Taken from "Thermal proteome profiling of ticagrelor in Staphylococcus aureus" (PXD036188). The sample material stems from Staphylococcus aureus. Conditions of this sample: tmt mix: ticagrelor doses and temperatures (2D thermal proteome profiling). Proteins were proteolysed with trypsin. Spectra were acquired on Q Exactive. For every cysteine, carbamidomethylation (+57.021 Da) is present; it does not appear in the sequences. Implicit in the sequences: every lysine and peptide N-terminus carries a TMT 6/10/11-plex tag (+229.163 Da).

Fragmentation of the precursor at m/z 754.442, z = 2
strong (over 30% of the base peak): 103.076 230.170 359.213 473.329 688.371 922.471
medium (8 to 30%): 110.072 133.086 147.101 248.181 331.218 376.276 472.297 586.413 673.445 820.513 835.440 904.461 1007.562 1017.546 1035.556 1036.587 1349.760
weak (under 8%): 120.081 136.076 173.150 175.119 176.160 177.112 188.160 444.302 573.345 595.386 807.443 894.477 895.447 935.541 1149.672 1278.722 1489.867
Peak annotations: y1 +K at 376.276, y2 +P at 473.329, y3 +L at 586.413, y4 +S at 673.445, y5 +F at 820.513, y6 +D at 935.541, y7 +T at 1036.587, y8 +L at 1149.672, b1 +E at 359.213, b2 +L at 472.297, b3 +T at 573.345, b4 +D at 688.371, b5 +F at 835.440, b6 +S at 922.471, b7 +L at 1035.556, b6-18 at 904.461, b7-18 at 1017.546, a1 at 331.218, a2 at 444.302, a5 at 807.443, a6 at 894.477, a7 at 1007.562, imm. F at 120.081, whole tag at 230.170
Best candidate: ELTDFSLPK, probability 99%
Chemical formula: C64[13C]8H116N12[15N]2O20; Calculated monoisotopic mass: 1506.8699 Da; Matched intensity: 76%; Bond coverage: 8 of 8; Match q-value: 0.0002; Neutral mass: 1506.869 Da